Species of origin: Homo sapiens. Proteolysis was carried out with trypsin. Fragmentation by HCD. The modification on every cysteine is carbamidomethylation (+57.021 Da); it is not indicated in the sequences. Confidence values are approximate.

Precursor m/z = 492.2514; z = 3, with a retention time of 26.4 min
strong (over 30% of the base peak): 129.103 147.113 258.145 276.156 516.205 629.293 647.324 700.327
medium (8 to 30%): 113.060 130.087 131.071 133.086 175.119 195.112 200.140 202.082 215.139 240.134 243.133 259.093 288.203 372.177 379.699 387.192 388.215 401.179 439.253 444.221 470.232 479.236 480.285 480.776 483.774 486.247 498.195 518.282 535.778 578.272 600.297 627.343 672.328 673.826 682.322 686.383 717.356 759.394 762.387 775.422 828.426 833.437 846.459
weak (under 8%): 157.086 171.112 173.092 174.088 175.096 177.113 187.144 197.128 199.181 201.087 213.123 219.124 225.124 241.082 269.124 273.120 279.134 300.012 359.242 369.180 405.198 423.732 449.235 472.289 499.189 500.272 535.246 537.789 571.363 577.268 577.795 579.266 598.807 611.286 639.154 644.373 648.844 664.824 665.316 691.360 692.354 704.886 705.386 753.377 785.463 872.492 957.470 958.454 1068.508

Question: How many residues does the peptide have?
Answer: Residue count: 12.

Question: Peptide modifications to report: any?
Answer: Yes. Modification(s): deamidation on N4.

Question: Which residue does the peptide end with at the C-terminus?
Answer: It is lysine (K).

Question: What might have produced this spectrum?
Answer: ERDN(deam)LAKELEEK
Chance of being right: 99%

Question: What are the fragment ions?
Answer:
* 129.103 = y1-H2O
* 130.087 = y1-NH3
* 147.113 = y1
* 200.140 = internal AK
* 215.139 = internal EL-CO
* 225.124 = internal EL-H2O
* 241.082 = internal EE-H2O
* 243.133 = internal EL
* 258.145 = y2-H2O
* 259.093 = internal EE
* 269.124 = b2-NH3
* 276.156 = y2
* 372.177 = internal ELE
* 379.699 = y6-NH3 2+
* 387.192 = y3-H2O
* 388.215 = y6 2+
* 401.179 = b3
* 405.198 = y3
* 423.732 = y7 2+
* 449.235 = y11 3+
* 470.232 = b8-H2O 2+
* 479.236 = b8 2+
* 486.247 = parent-H2O 3+
* 498.195 = b4-H2O
* 500.272 = y4-H2O
* 516.205 = b4
* 518.282 = y4
* 535.778 = b9 2+
* 537.789 = y9 2+
* 600.297 = b10 2+
* 629.293 = b5
* 647.324 = y5
* 664.824 = b11 2+
* 672.328 = a6
* 682.322 = b6-H2O
* 700.327 = b6
* 775.422 = y6
* 828.426 = b7
* 846.459 = y7
* 957.470 = b8